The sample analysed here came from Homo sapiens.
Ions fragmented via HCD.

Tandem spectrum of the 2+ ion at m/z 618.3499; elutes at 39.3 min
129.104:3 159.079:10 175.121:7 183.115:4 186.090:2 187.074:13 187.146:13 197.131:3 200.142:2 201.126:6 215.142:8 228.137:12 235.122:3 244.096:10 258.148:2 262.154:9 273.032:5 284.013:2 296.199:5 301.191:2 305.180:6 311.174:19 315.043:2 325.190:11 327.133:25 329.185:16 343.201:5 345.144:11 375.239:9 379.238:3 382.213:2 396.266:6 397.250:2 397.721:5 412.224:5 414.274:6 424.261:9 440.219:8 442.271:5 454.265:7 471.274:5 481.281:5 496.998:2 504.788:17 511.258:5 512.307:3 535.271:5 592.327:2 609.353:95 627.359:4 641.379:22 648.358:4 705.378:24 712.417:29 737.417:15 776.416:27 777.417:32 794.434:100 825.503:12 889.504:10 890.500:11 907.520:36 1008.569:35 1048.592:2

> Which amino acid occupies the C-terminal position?
Arginine (R)

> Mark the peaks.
{"175.121": "y1", "262.154": "y2", "375.239": "y3", "609.353": "y5", "737.417": "y6", "794.434": "y7", "397.721": "y7++", "907.520": "y8", "454.265": "y8++", "1008.569": "y9", "504.788": "y9++", "228.137": "b3", "329.185": "b4", "442.271": "b5", "627.359": "b7", "592.327": "y5-NH3", "889.504": "y8-H2O", "890.500": "y8-NH3", "311.174": "b4-H2O", "424.261": "b5-H2O", "481.281": "b6-H2O", "200.142": "a3", "301.191": "a4", "414.274": "a5", "183.115": "VT-H2O internal", "186.090": "GQ internal", "187.146": "TL-CO internal", "197.131": "TL-H2O internal", "201.126": "VT internal", "215.142": "TL internal", "235.122": "PH internal", "258.148": "GVT internal"}

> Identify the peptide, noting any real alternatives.
AGVTLGQPHLSR
Est. probability: 99%

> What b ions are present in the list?
b3, b4, b5 and b7.